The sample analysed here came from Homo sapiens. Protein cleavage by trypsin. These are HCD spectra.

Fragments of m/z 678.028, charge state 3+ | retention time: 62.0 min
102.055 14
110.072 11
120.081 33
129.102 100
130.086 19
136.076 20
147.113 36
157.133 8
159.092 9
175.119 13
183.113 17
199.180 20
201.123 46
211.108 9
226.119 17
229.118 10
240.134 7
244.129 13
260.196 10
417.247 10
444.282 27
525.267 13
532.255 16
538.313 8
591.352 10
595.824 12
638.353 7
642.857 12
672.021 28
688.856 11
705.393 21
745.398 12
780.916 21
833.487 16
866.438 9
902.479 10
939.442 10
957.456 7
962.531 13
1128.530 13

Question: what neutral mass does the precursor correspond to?
Mass (neutral) 2031.062 Da, computed as (m/z − 1.00728) × 3.

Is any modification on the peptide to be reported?
No, nothing to report.

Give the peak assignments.
102.055 -> a1, 120.081 -> F immonium, 129.102 -> y1-H2O, 130.086 -> y1-NH3, 147.113 -> y1, 201.123 -> a2, 211.108 -> b2-H2O, 229.118 -> b2, 244.129 -> int DK, 260.196 -> y2, 417.247 -> y7 2+, 444.282 -> y4, 525.267 -> b5-H2O, 538.313 -> y9 2+, 591.352 -> y5, 595.824 -> y10 2+, 638.353 -> b6-H2O, 672.021 -> precursor-H2O 3+, 688.856 -> y12 2+, 705.393 -> y6, 745.398 -> y13 2+, 780.916 -> y14 2+, 833.487 -> y7, 902.479 -> y16 2+, 939.442 -> b9-H2O, 957.456 -> b9, 962.531 -> y8

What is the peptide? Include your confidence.
1. EVDKALADDLEKNFPSLK - 0.99

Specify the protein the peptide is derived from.
Protein SAAL1 (SAAL1, Q96ER3), residues 454 to 471.

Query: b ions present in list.
b2 and b9.

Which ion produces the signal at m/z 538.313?
The ion y9 2+ accounts for m/z 538.313: the last 9 residues (LEKNFPSLK), charge 2+.